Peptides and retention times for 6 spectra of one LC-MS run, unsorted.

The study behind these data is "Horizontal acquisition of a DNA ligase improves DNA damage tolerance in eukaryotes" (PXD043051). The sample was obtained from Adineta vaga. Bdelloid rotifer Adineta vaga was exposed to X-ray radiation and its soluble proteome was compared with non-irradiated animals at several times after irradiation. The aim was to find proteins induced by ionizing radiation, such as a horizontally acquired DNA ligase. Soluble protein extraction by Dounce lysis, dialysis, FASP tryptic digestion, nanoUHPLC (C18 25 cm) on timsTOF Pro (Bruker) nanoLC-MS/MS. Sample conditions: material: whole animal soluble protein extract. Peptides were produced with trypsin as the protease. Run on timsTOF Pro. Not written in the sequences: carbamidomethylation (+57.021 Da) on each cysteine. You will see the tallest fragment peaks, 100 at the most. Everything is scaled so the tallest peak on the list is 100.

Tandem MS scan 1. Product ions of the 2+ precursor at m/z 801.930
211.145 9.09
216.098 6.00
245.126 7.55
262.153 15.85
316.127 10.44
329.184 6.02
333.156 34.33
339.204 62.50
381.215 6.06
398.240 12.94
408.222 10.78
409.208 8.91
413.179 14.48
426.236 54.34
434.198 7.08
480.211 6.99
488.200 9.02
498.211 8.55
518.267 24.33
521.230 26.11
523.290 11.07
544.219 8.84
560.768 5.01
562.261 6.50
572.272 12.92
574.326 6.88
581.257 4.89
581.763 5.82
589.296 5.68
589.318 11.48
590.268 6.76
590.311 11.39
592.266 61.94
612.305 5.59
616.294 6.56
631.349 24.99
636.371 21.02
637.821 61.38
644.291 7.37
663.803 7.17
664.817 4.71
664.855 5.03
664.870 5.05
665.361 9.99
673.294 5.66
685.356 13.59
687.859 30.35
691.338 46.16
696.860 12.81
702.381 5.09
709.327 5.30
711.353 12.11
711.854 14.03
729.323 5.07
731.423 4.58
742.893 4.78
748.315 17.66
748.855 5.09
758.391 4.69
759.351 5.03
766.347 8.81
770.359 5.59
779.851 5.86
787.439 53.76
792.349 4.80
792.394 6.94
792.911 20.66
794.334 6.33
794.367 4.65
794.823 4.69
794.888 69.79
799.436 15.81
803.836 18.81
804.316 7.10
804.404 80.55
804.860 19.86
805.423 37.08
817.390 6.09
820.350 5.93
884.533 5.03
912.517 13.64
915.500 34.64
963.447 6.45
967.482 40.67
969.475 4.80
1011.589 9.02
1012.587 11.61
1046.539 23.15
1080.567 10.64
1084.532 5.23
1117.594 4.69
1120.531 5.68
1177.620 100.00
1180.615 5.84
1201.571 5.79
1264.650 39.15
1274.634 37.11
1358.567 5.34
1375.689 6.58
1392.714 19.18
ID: PIQSPIYLVASGDSR [high]
Peaks accounted for: 1177.620 is y11 | 339.204 is b3 | 592.266 is y6 | 426.236 is b4 | 691.338 is y7 | 967.482 is y9 | 1264.650 is y12 | 687.859 is y13-H2O 2+ | 521.230 is y5 | 636.371 is b6 | 792.911 is prec-H2O 2+ | 1392.714 is y13 | 262.153 is y2 | 799.436 is b7 | 912.517 is b8 | 398.240 is a4 | 696.860 is y13 2+ | 589.318 is y11 2+ | 523.290 is b5 | 408.222 is b4-H2O | 1080.567 is y10 | 211.145 is b2 | 1011.589 is b9 | 409.208 is b4-NH3 | 245.126 is y2-NH3 | 434.198 is y4 | 1375.689 is y13-NH3 | 329.184 is IQS internal | 216.098 is QS internal
RT: 62.6 min

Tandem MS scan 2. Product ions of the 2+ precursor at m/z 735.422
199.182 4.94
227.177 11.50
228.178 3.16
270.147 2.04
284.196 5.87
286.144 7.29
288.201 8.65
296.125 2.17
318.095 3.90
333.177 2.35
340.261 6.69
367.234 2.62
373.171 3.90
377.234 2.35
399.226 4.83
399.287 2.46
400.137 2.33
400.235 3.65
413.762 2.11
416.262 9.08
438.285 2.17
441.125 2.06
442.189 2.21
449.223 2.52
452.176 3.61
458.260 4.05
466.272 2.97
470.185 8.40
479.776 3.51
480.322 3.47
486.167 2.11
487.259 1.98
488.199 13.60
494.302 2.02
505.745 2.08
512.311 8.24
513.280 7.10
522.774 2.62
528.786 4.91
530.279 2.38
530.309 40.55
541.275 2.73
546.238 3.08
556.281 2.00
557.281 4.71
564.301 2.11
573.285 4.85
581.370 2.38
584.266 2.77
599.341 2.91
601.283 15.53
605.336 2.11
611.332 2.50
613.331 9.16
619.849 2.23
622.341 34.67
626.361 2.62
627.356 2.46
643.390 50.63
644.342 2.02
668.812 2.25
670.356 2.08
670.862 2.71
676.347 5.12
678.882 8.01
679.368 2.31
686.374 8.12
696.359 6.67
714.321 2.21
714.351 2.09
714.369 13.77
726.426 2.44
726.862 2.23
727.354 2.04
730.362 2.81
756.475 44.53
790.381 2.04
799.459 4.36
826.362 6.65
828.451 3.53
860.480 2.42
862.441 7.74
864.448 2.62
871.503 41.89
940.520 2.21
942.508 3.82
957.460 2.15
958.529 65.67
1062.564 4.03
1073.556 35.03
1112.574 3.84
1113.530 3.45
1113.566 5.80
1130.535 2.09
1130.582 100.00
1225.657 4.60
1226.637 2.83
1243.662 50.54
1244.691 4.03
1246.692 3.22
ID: LLLGDSDLLNQIR [high]
Peaks accounted for: 1130.582 is y10 | 958.529 is y8 | 643.390 is y5 | 1243.662 is y11 | 756.475 is y6 | 871.503 is y7 | 530.309 is y4 | 1073.556 is y9 | 622.341 is y11 2+ | 714.369 is b7 | 227.177 is b2 | 613.331 is y11-H2O 2+ | 416.262 is y3 | 288.201 is y2 | 512.311 is b5 | 686.374 is a7 | 678.882 is y12 2+ | 513.280 is y4-NH3 | 340.261 is b3 | 696.359 is b7-H2O | 284.196 is LLG internal | 1113.566 is y10-NH3 | 199.182 is a2 | 399.226 is LLGD internal | 557.281 is y10-NH3 2+ | 1225.657 is y11-H2O | 318.095 is DSD internal | 373.171 is LGDS internal | 1112.574 is y10-H2O | 479.776 is y8 2+ | 599.341 is b6 | 1226.637 is y11-NH3 | 670.862 is y12-NH3 2+ isotope | 626.361 is y5-NH3 | 726.426 is prec-H2O 2+ | 940.520 is b9 | 670.356 is y12-NH3 2+ | 494.302 is b5-H2O
RT: 78.0 min

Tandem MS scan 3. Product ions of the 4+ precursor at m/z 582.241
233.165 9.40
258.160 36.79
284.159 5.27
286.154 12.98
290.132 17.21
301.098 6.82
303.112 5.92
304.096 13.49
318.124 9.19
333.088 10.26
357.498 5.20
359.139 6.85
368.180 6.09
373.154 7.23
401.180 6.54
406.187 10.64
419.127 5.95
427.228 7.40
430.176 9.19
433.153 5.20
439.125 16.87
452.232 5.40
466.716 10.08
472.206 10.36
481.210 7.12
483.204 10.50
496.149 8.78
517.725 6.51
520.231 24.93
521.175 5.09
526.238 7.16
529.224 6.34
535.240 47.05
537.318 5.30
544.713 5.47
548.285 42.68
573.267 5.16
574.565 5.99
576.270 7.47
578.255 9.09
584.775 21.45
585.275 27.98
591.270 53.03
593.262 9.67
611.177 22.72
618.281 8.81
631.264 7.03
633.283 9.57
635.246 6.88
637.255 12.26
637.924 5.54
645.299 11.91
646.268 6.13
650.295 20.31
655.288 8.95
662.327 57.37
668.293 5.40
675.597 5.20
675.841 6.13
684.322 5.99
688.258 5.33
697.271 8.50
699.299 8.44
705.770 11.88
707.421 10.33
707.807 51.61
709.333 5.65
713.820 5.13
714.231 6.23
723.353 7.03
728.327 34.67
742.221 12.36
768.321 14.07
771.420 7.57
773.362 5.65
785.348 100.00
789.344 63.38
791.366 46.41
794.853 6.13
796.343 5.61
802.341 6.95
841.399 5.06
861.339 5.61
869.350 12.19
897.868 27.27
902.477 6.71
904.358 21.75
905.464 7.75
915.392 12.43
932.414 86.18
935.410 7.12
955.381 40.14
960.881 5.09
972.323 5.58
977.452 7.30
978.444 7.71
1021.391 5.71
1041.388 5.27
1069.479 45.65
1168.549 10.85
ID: VWMDGCYDMVHFGHANACR [high]
Peaks accounted for: 785.348 is y7 | 932.414 is y8 | 789.344 is y13 2+ | 591.270 is y5 | 707.807 is y12 2+ | 535.240 is y9 2+ | 1069.479 is y9 | 955.381 is y16 2+ | 258.160 is a2 | 728.327 is y6 | 585.275 is y10 2+ isotope | 897.868 is y15 2+ | 520.231 is y4 | 584.775 is y10 2+ | 650.295 is y11 2+ | 439.125 is CYD internal | 768.321 is y7-NH3 | 304.096 is MDG internal | 286.154 is b2 | 915.392 is y8-NH3 | 637.255 is y16 3+ | 869.350 is y14 2+ | 1168.549 is y10 | 406.187 is y3 | 483.204 is DMVH internal | 472.206 is y12 3+ | 333.088 is DGC internal | 466.716 is y8 2+ | 318.124 is y2-NH3 | 496.149 is DGCY internal | 699.299 is y12-NH3 2+ | 576.270 is y10-NH3 2+ | 433.153 is WMD internal | 960.881 is b16 2+
RT: 53.7 min

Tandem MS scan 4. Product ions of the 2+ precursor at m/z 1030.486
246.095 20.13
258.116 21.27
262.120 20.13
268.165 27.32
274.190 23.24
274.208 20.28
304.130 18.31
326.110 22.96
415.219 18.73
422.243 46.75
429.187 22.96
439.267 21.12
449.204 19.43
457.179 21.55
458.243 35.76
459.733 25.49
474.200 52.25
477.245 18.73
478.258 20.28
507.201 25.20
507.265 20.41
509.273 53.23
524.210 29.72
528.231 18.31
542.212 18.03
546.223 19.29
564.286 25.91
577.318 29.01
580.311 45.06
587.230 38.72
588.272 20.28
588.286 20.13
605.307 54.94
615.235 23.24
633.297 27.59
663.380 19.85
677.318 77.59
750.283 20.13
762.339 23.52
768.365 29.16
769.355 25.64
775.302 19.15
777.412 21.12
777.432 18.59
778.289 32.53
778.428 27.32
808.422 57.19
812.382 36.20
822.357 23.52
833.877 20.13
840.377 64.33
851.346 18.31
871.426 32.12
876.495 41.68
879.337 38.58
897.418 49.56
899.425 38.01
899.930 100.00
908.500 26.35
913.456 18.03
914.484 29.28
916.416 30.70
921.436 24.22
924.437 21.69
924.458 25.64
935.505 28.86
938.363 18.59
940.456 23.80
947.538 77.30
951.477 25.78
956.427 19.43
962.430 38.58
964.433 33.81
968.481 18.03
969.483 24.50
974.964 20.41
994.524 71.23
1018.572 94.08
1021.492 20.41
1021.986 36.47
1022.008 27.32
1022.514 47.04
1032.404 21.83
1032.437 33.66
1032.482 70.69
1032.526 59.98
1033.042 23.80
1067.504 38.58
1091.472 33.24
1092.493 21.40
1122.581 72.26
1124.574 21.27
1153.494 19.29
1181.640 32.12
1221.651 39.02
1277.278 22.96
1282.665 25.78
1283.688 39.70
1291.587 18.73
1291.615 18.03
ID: GCSYFYTYAAVNEFLVR [high]
Peaks accounted for: 1018.572 is y9 | 947.538 is y8 | 876.495 is y7 | 587.230 is a5 | 879.337 is b7 | 1021.986 is prec-NH3 2+ | 778.289 is b6 | 1181.640 is y10 | 1282.665 is y11 | 274.190 is y2 | 615.235 is b5 | 1021.492 is prec-H2O 2+ | 663.380 is y5 | 777.432 is y6 | 851.346 is a7 | 913.456 is y15-NH3 2+
RT: 85.9 min

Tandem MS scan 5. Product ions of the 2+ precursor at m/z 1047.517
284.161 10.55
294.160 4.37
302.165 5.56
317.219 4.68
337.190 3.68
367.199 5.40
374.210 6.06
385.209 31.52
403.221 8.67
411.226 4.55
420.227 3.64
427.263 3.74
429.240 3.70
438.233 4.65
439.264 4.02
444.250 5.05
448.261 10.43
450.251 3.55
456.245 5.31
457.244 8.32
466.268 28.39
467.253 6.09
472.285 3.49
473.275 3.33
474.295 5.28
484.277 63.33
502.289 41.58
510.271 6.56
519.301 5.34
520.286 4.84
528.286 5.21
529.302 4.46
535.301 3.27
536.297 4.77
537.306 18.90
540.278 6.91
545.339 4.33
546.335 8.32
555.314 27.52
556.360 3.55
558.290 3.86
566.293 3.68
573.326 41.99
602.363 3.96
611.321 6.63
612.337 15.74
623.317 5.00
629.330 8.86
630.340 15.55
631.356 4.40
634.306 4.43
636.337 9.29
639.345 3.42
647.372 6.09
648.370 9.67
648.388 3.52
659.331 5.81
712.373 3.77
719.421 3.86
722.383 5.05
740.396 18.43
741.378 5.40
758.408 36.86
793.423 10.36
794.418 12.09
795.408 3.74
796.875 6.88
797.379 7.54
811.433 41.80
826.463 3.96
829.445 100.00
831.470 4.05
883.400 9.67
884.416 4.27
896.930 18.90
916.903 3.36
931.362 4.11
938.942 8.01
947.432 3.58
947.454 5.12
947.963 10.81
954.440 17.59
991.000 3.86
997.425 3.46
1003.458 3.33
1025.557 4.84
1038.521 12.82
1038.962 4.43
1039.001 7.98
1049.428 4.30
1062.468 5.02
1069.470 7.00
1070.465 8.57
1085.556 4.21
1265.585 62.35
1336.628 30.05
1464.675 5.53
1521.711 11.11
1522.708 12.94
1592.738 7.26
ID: TVTTVAGQAPVDGACTTM(+15.99)LGK [high]
Peaks accounted for: 829.445 is b9 | 484.277 is b5-H2O | 1265.585 is y12 | 573.326 is b6 | 811.433 is b9-H2O | 502.289 is b5 | 758.408 is b8 | 385.209 is b4-H2O | 1336.628 is y13 | 555.314 is b6-H2O | 896.930 is y18 2+ | 740.396 is b8-H2O | 954.440 is y9 | 612.337 is b7-H2O | 630.340 is b7 | 1522.708 is y15 isotope | 1038.521 is prec-H2O 2+ | 1521.711 is y15 | 947.963 is y19 2+ isotope | 284.161 is b3-H2O | 403.221 is b4 | 1070.465 is y10 isotope | 938.942 is y19-NH3 2+ | 1039.001 is prec-NH3 2+ | 797.379 is y16 2+ isotope | 1592.738 is y16 | 1069.470 is y10 | 796.875 is y16 2+ | 302.165 is b3 | 1464.675 is y14 | 741.378 is b8-NH3 | 474.295 is a5 | 947.454 is y19 2+ | 1025.557 is b11 | 317.219 is y3
RT: 50.7 min

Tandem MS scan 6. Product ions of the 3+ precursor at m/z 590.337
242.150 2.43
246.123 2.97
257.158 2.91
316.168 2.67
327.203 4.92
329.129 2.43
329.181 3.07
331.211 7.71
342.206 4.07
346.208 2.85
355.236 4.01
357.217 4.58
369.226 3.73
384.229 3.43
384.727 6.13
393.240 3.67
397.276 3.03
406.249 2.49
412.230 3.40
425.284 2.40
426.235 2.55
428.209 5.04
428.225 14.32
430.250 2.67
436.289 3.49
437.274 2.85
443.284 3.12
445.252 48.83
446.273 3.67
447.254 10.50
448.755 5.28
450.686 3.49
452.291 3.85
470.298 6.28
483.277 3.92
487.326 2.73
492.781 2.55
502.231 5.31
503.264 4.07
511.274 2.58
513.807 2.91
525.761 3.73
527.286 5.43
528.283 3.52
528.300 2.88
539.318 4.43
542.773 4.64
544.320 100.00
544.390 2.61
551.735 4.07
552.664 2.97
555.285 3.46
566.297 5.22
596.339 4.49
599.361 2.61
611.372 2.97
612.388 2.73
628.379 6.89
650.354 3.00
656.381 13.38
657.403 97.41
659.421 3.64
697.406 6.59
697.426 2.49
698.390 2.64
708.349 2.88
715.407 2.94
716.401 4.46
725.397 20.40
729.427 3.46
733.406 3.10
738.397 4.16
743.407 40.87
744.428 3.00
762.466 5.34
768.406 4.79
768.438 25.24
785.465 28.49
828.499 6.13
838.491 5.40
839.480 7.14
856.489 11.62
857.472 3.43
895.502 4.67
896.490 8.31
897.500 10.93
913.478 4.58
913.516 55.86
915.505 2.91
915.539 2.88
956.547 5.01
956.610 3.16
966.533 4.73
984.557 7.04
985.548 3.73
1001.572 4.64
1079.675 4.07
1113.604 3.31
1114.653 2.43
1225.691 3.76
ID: KIDIWSIGAQLVNGVR [fairly high]
Peaks accounted for: 544.320 is y5 | 657.403 is y6 | 913.516 is b8 | 445.252 is y4 | 743.407 is b6 | 785.465 is y7 | 768.438 is y7-NH3 | 725.397 is b6-H2O | 428.225 is y4-NH3 | 656.381 is b5 | 856.489 is b7 | 896.490 is b8-NH3 | 331.211 is y3 | 839.480 is b7-NH3 | 984.557 is b9 | 628.379 is a5 | 470.298 is b4 | 384.727 is y7-NH3 2+ | 828.499 is a7 | 527.286 is y5-NH3 | 838.491 is b7-H2O | 502.231 is DIWS internal | 448.755 is b8-NH3 2+ | 327.203 is LVN internal | 966.533 is b9-H2O | 895.502 is b8-H2O | 357.217 is b3 | 452.291 is b4-H2O | 1225.691 is b11 | 393.240 is y7 2+ | 528.283 is IDIW internal | 329.181 is SIGA internal | 650.354 is y12 2+ | 257.158 is y2-NH3 | 513.807 is y10 2+ | 698.390 is y13-NH3 2+ | 492.781 is b9 2+ | 242.150 is QL internal
RT: 87.8 min